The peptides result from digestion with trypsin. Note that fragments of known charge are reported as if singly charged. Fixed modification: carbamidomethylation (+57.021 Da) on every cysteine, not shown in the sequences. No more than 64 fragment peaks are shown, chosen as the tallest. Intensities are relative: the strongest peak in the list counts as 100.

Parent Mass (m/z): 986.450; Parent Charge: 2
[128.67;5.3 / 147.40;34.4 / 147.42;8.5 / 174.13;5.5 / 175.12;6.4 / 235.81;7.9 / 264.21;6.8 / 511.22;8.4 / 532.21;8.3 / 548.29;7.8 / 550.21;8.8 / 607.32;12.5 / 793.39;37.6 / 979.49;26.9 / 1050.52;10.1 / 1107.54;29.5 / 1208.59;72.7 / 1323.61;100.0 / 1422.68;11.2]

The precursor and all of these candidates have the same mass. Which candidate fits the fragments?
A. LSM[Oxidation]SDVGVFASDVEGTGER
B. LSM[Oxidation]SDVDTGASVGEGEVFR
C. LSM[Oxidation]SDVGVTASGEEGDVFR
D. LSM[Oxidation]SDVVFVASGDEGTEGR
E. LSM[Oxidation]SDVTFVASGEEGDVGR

Candidate B. Matched b and y ions: 4 for A, 10 for B, 4 for C, 4 for D and 4 for E.

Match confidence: secure, 99%
Annotated peaks:
175.12  y1
532.21  b5-H2O
550.21  b5
607.32  y5
793.39  y7
979.49  y9
1050.52  y10
1107.54  y11
1208.59  y12
1323.61  y13
1422.68  y14